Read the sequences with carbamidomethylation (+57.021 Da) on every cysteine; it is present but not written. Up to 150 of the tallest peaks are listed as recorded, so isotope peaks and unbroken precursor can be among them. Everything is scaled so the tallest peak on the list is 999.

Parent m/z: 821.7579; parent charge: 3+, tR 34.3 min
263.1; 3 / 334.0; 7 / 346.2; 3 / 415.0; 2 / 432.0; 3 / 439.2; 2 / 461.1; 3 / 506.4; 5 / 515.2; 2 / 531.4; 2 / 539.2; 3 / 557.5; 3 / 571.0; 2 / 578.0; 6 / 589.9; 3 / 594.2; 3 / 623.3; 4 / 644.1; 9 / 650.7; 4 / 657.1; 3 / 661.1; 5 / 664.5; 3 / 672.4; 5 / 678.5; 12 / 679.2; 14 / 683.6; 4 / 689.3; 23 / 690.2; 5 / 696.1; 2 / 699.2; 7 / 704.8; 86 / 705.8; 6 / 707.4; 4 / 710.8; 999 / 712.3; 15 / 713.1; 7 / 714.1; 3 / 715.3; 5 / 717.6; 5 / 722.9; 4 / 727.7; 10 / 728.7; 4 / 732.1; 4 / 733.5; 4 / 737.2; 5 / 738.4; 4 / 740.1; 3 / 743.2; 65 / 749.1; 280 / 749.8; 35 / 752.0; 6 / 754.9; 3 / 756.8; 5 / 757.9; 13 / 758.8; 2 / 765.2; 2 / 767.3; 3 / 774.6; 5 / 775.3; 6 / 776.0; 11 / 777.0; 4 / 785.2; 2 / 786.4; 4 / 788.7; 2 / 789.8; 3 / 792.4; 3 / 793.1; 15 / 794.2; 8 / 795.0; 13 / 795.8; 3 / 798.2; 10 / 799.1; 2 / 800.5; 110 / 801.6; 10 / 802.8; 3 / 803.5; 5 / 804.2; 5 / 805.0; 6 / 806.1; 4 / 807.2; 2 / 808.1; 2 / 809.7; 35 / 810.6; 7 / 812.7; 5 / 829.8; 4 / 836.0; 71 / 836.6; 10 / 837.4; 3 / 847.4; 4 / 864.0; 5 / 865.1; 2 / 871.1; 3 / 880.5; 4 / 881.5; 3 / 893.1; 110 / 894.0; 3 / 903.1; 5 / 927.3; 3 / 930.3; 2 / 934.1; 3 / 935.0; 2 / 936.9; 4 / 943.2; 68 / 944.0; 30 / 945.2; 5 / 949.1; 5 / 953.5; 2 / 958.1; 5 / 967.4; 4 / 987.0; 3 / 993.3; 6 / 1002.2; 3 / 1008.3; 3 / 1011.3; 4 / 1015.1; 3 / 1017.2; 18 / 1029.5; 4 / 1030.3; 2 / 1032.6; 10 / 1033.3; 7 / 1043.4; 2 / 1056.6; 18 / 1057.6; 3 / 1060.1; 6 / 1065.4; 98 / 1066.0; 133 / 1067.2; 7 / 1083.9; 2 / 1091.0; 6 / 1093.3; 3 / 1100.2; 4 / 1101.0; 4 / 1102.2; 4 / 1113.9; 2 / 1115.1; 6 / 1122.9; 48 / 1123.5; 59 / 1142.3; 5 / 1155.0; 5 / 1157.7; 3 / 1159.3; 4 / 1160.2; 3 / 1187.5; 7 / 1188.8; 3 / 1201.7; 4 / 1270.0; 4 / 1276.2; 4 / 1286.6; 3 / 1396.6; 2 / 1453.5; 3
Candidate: AFDPM[+15.9949]TNAPSEVSAAQLKELSLK (prob. 0.90)
Modified residues: oxidation on M5; Formula: C107H175N27O37S; Calculated monoisotopic mass: 2462.2363 Da; Mass error: +6.3 ppm; Explained intensity: 64%; Bond coverage: 5 of 22; Order not fixed by the main ion series: A1-F2, P4-T6, P9-K23
Matched peaks: 710.8 y20^3; 749.1 y21^3; 1066.0 y20^2; 800.5 y15^2; 893.1 y17^2; 704.8 y20-H2O^3; 836.0 y16^2; 1123.5 y21^2

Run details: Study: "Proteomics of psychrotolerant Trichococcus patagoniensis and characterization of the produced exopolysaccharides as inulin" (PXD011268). Sample organism: Trichococcus patagoniensis. Cells lysed by French press; 40 µg protein run briefly on SDS gel, Coomassie stained, reduced and carbamidomethylated, cut into 4 slices, in-gel trypsin digestion; nanoLC–LTQ-Orbitrap XL MS/MS. The sample: strain: DSM 18806T; material: cells; treatment: growth at 30 °C; extract: French press lysate, in-gel tryptic digest; fraction: gel slice a. Proteolysis: trypsin. Frag. method: CID. Expect fragment mass errors of up to 0.5 m/z.